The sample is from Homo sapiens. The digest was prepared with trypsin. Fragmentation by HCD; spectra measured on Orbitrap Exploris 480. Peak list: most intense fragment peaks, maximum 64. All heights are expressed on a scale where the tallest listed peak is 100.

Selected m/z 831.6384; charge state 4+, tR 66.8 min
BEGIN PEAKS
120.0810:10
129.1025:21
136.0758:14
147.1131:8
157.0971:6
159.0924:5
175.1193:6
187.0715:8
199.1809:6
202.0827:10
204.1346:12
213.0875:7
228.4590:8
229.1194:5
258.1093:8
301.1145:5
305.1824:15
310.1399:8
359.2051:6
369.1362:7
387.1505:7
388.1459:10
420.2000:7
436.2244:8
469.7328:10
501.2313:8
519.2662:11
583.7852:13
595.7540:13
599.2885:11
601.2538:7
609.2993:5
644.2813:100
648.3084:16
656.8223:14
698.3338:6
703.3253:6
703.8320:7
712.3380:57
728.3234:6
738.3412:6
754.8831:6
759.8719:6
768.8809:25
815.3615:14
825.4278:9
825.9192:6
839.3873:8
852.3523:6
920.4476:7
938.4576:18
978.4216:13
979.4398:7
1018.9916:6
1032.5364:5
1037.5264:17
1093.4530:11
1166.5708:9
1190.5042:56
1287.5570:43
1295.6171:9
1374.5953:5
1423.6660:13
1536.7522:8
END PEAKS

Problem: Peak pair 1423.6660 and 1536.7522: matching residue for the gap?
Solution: Peak-to-peak difference 113.0862; matches leucine or isoleucine (L/I), residue mass 113.0841.

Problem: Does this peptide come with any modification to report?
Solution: No, there is none to report.

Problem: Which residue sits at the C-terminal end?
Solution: Lysine (K).

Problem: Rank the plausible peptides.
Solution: {"KDIDHETVVEEQIIGENSPPDYSEYMTGK": "confident"}

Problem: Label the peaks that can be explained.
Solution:
y1 +K: 147.11
y2 +G: 204.13
y3 +T: 305.18
y4 +M: 436.22
y5 +Y: 599.29
y6 +E: 728.32
y7 +S: 815.36
y8 +Y: 978.42
y9 +D: 1093.45
y10 +P: 1190.50
y10²⁺: 595.75
y11 +P: 1287.56
y11²⁺: 644.28
y12 +S: 1374.60
b5: 609.30
b6 +E: 738.34
b7 +T: 839.39
b7²⁺: 420.20
b8 +V: 938.46
b8²⁺: 469.73
b9 +V: 1037.53
b9²⁺: 519.27
b10 +E: 1166.57
b10²⁺: 583.79
b11 +E: 1295.62
b11²⁺: 648.31
b12 +Q: 1423.67
b12²⁺: 712.34
b13 +I: 1536.75
b13²⁺: 768.88
b14²⁺ +I: 825.43
b18²⁺: 1018.99
y1-H2O: 129.10
b8-H2O: 920.45
b12-NH3²⁺: 703.83
b13-H2O²⁺: 759.87
int. GE: 187.07
int. NS: 202.08
int. PD: 213.09
int. DI: 229.12
int. EQ: 258.11
int. GEN: 301.11
int. PPD: 310.14
int. EEQ: 387.15
int. GENS: 388.15
immonium Y: 136.08

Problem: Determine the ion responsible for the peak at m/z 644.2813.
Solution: m/z 644.2813, ion y11²⁺, the last 11 residues (PPDYSEYMTGK), charge 2+.